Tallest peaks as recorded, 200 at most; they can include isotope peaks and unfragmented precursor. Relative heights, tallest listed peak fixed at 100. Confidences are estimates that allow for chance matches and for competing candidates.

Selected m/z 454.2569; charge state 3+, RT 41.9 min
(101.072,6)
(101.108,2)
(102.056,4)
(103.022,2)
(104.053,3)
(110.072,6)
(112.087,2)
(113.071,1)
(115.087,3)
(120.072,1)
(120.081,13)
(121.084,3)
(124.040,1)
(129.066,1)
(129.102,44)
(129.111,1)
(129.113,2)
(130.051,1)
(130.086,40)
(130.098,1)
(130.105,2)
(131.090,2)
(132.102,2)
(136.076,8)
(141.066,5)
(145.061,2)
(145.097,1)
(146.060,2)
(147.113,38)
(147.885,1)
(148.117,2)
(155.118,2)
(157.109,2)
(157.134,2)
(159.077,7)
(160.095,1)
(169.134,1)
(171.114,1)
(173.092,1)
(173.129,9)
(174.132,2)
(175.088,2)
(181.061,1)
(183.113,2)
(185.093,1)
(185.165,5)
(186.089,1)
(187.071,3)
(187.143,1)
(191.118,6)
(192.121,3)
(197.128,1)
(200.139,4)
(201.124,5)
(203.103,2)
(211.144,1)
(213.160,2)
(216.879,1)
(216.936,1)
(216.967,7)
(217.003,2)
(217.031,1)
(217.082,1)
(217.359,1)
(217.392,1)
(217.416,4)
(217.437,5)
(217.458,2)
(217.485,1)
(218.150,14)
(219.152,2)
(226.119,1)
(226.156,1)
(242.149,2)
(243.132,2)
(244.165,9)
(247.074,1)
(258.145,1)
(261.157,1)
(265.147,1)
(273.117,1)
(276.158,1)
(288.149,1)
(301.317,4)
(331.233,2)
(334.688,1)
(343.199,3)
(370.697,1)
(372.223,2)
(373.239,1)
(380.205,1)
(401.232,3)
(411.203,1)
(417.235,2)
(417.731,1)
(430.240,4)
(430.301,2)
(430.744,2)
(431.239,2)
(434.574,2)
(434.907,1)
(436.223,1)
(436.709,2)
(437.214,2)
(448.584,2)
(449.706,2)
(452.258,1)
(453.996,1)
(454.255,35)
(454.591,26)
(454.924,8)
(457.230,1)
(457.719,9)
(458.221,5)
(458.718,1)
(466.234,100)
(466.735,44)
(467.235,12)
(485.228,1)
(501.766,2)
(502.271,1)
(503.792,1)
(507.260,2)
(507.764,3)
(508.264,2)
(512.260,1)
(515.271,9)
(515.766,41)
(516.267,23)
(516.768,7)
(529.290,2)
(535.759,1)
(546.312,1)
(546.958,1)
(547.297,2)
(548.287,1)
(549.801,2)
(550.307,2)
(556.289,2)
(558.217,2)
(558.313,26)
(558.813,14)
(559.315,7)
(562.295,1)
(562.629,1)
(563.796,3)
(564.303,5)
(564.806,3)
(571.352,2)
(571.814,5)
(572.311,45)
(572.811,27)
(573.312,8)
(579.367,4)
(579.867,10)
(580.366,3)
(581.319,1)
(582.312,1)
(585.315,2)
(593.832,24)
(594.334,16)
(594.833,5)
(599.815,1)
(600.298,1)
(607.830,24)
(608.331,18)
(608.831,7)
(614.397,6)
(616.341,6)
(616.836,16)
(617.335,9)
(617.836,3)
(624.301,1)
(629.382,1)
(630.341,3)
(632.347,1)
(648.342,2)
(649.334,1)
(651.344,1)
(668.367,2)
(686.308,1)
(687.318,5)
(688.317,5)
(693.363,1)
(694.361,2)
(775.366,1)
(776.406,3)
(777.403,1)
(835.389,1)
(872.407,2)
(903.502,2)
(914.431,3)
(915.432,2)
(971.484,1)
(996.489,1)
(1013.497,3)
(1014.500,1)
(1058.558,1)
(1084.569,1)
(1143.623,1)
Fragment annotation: 147.113: y1; 218.150: y2; 331.233: y3; 430.301: y4; 288.149: b2; 401.232: b3; 201.124: b3++; 529.290: b4; 265.147: b4++; 343.199: b5++; 466.234: b7++; 515.766: b8++; 1143.623: b9; 572.311: b9++; 607.830: b10++; 129.102: y1-H2O; 130.086: y1-NH3; 200.139: y2-H2O; 593.832: y10-H2O++; 512.260: b4-NH3; 668.367: b5-NH3; 334.688: b5-NH3++; 914.431: b7-NH3; 457.230: b7-H2O++; 457.719: b7-NH3++; 1013.497: b8-NH3; 507.260: b8-NH3++; 563.796: b9-NH3++; 129.113: a1; 373.239: a3; 448.584: precursor-NH3+++; 454.255: precursor+++; 185.165: VL-CO internal; 213.160: VL internal; 242.149: LQ internal; 247.074: MD internal; 101.072: imm Q; 101.108: imm K; 104.053: imm M; 112.087: imm R-NH3; 131.090: y1-NH3 M+1; 148.117: y1 M+1; 219.152: y2 M+1; 454.591: precursor+++ M+1; 454.924: precursor+++ M+2; 458.221: b7-NH3++ M+1; 458.718: b7-NH3++ M+2; 466.735: b7++ M+1; 467.235: b7++ M+2; 516.267: b8++ M+1; 516.768: b8++ M+2; 572.811: b9++ M+1; 573.312: b9++ M+2; 594.334: y10-H2O++ M+1; 594.833: y10-H2O++ M+2; 608.331: b10++ M+1; 608.831: b10++ M+2; 915.432: b7-NH3 M+1; 1014.500: b8-NH3 M+1
Top hit: RMLQRMDVLAK
Reliability: 99%
Elemental formula: C57H105N19O15S2
Calculated mass: 1359.7479 Da
Explained intensity: 64%
Bond coverage: 8 of 10
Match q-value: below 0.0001
Species: Mus musculus
Neutral mass: 1359.749 Da

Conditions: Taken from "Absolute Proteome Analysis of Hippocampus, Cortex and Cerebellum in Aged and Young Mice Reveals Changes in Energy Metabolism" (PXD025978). The sample was obtained from Mus musculus. Experimental condition: strain: C57BL/10J; extract: SDS lysate, MED FASP LysC and trypsin digest. Digestion of the proteins employed trypsin. Tandem mass spectra were obtained on Q Exactive HF by means of HCD fragmentation.